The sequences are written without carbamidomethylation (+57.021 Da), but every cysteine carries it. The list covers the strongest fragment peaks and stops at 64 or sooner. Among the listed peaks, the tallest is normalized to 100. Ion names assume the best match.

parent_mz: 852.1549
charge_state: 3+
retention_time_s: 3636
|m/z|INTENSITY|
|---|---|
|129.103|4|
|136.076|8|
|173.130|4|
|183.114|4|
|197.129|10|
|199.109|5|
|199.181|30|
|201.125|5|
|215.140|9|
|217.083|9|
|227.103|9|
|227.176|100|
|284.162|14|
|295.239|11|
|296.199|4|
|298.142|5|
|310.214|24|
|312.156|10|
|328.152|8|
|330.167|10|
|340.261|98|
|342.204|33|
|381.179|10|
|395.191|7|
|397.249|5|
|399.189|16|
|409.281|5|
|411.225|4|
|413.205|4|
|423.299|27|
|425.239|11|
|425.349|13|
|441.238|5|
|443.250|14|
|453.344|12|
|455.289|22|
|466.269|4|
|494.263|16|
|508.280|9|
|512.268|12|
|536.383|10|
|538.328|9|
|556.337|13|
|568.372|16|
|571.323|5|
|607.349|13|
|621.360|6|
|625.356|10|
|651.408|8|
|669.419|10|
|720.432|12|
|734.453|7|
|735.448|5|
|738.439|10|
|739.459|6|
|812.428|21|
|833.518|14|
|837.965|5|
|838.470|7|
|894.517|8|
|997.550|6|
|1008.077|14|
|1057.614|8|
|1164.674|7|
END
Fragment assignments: 812.428 y7, 997.550 y9 +GK, 837.965 y15++, 894.517 y16++ +I, 1008.077 y18++ +NL, 1057.614 y19++ +V, 1164.674 y21++ +TL, 227.103 b2 +PE, 328.152 b3 +T, 441.238 b4 +L, 199.109 a2, 838.470 y15++ isotope
Top hit: PETLVNLIVLSQHLGKPPEVTNR, probability 0.90
Explained intensity: 12%
Protein: Coatomer subunit epsilon (COPE, O14579)
Protein positions: 250-272
Order taken from the database: P1-E2, N6-L7, V9-L14, G15-K16, P17-R23

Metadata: Sample: Homo sapiens. Fragmentation by HCD.